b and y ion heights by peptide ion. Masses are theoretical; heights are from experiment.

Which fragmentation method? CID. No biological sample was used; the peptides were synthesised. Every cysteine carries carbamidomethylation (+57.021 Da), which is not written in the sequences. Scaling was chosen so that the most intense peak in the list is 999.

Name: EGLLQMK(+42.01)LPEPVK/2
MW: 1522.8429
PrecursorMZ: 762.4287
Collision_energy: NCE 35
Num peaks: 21
300.155 50 b3
343.234 260 y3
413.239 50 b4
472.277 30 y4
541.298 60 b5
556.313 70 y9++
569.329 999 y5
612.855 130 y10++
669.397 30 y11++
672.339 70 b6
682.413 490 y6
697.907 20 y12++
842.444 150 b7
852.519 390 y7
955.528 420 b8
983.559 589 y8
1052.581 20 b9
1111.618 360 y9
1181.623 190 b10
1224.702 70 y10
1377.745 120 b12

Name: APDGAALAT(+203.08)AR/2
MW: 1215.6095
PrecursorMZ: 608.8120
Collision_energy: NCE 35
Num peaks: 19
246.156 60 y2
284.124 130 b3
341.146 110 b4
412.183 380 b5
438.743 10 y7++
483.220 440 b6
524.767 30 y9++
550.283 749 y3
573.293 200 y10++
596.304 659 b7
621.320 999 y4
667.341 500 b8
734.404 639 y5
805.441 649 y6
876.479 90 y7
933.500 140 y8
971.468 20 b9
1042.505 20 b10
1048.527 190 y9

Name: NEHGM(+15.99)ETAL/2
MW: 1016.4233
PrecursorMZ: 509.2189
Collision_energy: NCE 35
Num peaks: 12
203.139 107 y2
304.187 36 y3
381.152 24 b3
408.153 95 b7++
433.229 24 y4
443.672 999 b8++
452.197 24 y8++
585.209 48 b5
714.251 95 b6
774.345 12 y7
815.299 214 b7
886.336 380 b8